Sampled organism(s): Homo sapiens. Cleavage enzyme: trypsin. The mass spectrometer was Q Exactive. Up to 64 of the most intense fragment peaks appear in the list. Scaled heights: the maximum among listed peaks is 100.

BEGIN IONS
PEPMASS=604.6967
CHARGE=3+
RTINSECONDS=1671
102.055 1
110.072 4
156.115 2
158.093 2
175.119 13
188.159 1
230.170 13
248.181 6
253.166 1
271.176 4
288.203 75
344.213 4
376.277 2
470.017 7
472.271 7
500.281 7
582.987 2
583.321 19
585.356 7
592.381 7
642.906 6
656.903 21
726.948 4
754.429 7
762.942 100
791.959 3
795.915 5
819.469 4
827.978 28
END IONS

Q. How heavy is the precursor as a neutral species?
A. In daltons, 1811.068, from (m/z − 1.00728) × 3.

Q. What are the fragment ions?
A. 102.055: immonium E, 158.093: y1-17, 175.119: y1, 230.170: tag ion, 271.176: y2-17, 288.203: y2, 344.213: b1, 472.271: b2, 500.281: y4, 585.356: b3, 592.381: b6^2+, 656.903: b7^2+, 754.429: b9-17^2+, 762.942: b9^2+

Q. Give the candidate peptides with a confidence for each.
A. (+229.16)-NQLLQK(+229.16)EPDLR (0.99)

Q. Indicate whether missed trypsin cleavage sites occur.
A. Missed cleavages: 1; C-terminal to K6.

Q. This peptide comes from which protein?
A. Secretogranin-2 (SCG2, P13521), residues 33 to 43.